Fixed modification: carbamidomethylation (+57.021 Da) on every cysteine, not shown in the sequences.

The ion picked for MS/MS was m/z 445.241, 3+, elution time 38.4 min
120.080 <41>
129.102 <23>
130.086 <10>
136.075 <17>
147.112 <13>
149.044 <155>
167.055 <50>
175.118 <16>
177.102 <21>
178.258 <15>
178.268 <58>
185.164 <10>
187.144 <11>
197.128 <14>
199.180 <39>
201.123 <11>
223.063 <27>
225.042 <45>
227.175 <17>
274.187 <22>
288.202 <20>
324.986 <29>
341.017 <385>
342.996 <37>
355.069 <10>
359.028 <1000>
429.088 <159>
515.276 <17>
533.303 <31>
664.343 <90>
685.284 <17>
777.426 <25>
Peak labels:
175.118 → y1
274.187 → y2
136.075 → imm. Y
Proposed peptide: TPNKIDLYDVR - low
Measured neutral mass: 1332.701 Da

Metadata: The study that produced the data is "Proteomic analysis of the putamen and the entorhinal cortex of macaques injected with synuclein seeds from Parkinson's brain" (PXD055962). Putamen and entorhinal cortex patches lysed in RIPA; 5 µg protein short SDS-PAGE, in-gel trypsin digestion, peptide extraction; label-free LC-MS/MS on Orbitrap Fusion Lumos. Sample conditions: organism: Papio (baboon). Enzyme: trypsin. Recorded with HCD fragmentation (instrument: Orbitrap Fusion Lumos).